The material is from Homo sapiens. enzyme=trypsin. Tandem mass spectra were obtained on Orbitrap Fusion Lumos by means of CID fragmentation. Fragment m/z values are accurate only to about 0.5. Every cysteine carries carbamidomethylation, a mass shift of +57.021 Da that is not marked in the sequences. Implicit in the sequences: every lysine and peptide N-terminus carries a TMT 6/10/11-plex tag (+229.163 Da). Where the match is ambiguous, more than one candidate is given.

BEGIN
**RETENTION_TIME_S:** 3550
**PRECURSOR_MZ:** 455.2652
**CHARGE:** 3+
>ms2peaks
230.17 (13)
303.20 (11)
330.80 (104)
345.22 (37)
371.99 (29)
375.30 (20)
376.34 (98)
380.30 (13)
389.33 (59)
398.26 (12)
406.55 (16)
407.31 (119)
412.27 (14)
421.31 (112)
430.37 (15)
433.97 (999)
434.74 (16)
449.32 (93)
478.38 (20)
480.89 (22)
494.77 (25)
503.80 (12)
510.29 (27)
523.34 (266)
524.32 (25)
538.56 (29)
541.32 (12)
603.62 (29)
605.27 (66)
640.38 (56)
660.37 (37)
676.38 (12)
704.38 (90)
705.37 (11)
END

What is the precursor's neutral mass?
The m/z less the proton mass (1.00728), all multiplied by 3, is 1362.774 Da.

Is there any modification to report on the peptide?
Yes, oxidation on M3.

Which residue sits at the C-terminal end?
K = lysine.

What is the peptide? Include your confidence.
DIM[Oxidation]VHFK (secure, 99%)

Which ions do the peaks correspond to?
330.80 is y3++; 345.22 is b1; 376.34 is y1; 421.31 is b5++; 449.32 is parent-H2O+++; 494.77 is b6++; 510.29 is y6++; 523.34 is y2; 524.32 is y2 iso1; 605.27 is b3; 660.37 is y3; 704.38 is b4; 705.37 is b4 iso1

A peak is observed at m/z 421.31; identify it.
The signal at m/z 421.31 corresponds to b5++, namely the first 5 residues (DIMVH), charge 2+.

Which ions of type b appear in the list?
b1, b3, b4, b5 and b6.

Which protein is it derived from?
Cullin-4A (CUL4A, Q13619), residues 503 to 509.